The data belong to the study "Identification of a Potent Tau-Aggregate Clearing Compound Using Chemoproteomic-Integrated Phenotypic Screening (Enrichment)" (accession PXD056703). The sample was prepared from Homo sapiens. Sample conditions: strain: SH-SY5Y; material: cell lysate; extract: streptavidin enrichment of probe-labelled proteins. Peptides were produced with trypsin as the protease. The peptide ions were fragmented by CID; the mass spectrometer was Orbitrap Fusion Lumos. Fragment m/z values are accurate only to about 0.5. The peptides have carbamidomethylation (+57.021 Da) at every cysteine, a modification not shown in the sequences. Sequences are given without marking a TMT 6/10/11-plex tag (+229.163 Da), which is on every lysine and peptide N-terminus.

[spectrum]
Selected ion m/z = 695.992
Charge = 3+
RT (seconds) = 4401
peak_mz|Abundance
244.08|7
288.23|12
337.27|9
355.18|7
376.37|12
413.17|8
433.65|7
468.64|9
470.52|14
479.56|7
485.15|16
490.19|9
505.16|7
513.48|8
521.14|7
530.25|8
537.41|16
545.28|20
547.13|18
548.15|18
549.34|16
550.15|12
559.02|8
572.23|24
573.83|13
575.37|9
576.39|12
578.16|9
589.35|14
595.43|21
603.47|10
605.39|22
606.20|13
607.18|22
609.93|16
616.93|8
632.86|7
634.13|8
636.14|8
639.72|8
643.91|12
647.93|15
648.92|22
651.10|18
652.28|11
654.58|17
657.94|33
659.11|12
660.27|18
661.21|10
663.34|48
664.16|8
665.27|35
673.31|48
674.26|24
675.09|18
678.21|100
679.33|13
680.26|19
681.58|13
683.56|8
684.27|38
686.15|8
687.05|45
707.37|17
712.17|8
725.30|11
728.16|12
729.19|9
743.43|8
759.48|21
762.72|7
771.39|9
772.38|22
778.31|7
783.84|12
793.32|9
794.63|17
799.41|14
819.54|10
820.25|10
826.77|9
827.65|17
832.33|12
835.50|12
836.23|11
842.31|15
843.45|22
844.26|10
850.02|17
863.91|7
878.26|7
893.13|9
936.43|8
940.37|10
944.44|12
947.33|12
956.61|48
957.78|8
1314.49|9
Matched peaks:
| m/z | ion |
|---|---|
| 288.23 | y2 |
| 545.28 | y4 |
| 673.31 | y5 |
| 772.38 | y6 |
| 944.44 | y8 |
| 530.25 | y9^2 |
| 573.83 | y10^2 |
| 712.17 | y12^2 |
| 607.18 | b3 |
| 793.32 | b5 |
| 940.37 | b6 |
| 1314.49 | b10 |
| 657.94 | b10^2 |
| 707.37 | b11^2 |
| 771.39 | b12^2 |
| 956.61 | b15^2 |
| 521.14 | y9-18^2 |
| 589.35 | b3-18 |
| 674.26 | y5 13C |
Proposed sequence: ETFGEM(ox)SDGDVQEQLR (prob. 0.90)
Elemental formula: C83[13C]4H137N22[15N]O34S; Explained intensity: 23%; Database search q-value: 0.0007; Protein: Matrix-remodeling-associated protein 7 (MXRA7, P84157); Protein's organism: Homo sapiens; Neutral mass: 2084.954 Da